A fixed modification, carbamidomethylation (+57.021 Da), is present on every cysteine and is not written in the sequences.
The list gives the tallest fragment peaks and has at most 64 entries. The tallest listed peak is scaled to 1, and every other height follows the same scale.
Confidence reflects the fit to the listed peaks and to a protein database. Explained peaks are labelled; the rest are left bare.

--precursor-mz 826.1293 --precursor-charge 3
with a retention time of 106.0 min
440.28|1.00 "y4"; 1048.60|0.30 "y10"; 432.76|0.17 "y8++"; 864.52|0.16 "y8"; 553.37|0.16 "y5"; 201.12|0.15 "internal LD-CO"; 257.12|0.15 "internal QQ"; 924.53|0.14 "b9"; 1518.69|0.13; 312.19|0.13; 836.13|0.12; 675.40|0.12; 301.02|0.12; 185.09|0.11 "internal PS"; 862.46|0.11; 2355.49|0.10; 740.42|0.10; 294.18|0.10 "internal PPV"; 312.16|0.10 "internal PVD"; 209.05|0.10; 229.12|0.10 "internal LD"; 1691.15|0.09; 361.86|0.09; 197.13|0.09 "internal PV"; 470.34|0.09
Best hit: GVQQLLDAVVEYLPSPVDIPPVK
Reliability: possible
Precursor neutral mass: 2475.366 Da

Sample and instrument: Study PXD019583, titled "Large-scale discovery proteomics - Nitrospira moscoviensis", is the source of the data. The material is from Nitrospira moscoviensis. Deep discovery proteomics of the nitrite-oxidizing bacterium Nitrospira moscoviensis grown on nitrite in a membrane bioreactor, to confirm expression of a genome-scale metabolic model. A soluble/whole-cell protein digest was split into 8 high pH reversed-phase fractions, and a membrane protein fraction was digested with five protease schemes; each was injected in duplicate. Sample conditions: run type: fraction series; strain: M-1; genome: NZ_CP011801.1; material: cells; medium: NOB mineral salts medium with nitrite; setting: membrane bioreactor, steady state; extract: soluble protein fraction, high pH reversed-phase fractionated; fraction: high pH fraction 7. Digestion: trypsin. Source instrument: Q Exactive.